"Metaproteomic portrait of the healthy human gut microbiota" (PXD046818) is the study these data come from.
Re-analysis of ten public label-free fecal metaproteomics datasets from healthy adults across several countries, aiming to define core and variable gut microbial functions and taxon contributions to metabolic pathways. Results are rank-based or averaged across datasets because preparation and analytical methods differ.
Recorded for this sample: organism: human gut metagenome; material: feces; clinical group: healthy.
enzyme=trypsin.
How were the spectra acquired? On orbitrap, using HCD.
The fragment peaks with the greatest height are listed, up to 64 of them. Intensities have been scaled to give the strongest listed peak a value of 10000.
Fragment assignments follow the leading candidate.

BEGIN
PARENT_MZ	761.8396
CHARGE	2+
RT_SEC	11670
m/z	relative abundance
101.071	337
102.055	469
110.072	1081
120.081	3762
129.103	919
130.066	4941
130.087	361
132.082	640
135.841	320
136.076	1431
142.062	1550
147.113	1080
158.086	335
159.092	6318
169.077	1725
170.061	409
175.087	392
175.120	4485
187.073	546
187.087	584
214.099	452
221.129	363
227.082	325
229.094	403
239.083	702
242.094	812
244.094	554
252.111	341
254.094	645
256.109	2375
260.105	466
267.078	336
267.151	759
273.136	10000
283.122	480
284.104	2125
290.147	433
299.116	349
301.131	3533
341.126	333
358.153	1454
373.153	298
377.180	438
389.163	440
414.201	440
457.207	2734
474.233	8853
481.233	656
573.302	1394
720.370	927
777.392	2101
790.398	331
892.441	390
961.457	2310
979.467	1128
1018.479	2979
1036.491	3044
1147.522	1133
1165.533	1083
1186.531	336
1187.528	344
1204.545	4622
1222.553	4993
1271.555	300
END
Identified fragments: 175.120 [y1] | 290.147 [y2] | 377.180 [y3] | 474.233 [y4] | 573.302 [y5] | 720.370 [y6] | 777.392 [y7] | 979.467 [y8] | 1036.491 [y9] | 1165.533 [y10] | 1222.553 [y11] | 301.131 [b2] | 358.153 [b3] | 457.207 [y4-NH3] | 961.457 [y8-H2O] | 481.233 [y8-H2O^2] | 1018.479 [y9-H2O] | 1147.522 [y10-H2O] | 1204.545 [y11-H2O] | 283.122 [b2-H2O] | 284.104 [b2-NH3] | 341.126 [b3-NH3] | 273.136 [a2] | 187.073 [int. GE] | 244.094 [int. GEG] | 260.105 [int. GW(+15.99)] | 373.153 [int. WGE] | 102.055 [imm. E] | 120.081 [imm. F] | 159.092 [imm. W]
Match: NWGEGW(+15.99)GFVPSDR, strong
PTMs: oxidation on W6; Formula: C69H91N19O21; Calculated monoisotopic mass: 1521.6637 Da; Precursor mass error: +0.6 ppm; Explained intensity: 74%; Neutral mass: 1521.665 Da; Order not shown by the fragments: N1-W2